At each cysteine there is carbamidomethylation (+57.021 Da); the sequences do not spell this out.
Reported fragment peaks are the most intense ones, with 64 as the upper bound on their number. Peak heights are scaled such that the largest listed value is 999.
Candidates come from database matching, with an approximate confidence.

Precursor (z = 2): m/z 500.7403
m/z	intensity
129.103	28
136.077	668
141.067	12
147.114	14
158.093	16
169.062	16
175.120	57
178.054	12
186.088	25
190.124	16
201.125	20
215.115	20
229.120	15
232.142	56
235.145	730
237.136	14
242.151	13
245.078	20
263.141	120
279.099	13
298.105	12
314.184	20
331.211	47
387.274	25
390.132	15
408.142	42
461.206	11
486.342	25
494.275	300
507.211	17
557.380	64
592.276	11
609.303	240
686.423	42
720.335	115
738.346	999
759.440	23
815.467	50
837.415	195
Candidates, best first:
1) YVEDYVGR [confident, 99%]
Molecular formula: C45H65N11O15
Precursor error: -0.1 ppm
Protein: Chaperone protein DnaK (hsp70, Q1Q6N6)
Position in protein: 328-335
Stretches of unproven order: none
Assignments:
- imm. Y, 136.077
- y1-NH3, 158.093
- y1, 175.120
- int VE-CO, 201.125
- y2-NH3, 215.115
- int VE, 229.120
- y2, 232.142
- a2, 235.145
- int ED, 245.078
- b2, 263.141
- int DY, 279.099
- y3-NH3, 314.184
- y3, 331.211
- int EDY-H2O, 390.132
- int EDY, 408.142
- y4, 494.275
- b4, 507.211
- y5-NH3, 592.276
- y5, 609.303
- y6-H2O, 720.335
- y6, 738.346
- y7, 837.415

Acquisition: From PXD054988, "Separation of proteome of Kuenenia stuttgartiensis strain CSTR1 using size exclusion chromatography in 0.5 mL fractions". In terms of species, the sample is from Candidatus Kuenenia stuttgartensis. Sample details: run type: fraction series; strain: CSTR1; material: cell extract; extract: size exclusion fraction F4 (0.5 mL); fraction: F4. Enzyme: trypsin. The instrument in this experiment was Orbitrap Fusion; ions were fragmented by HCD.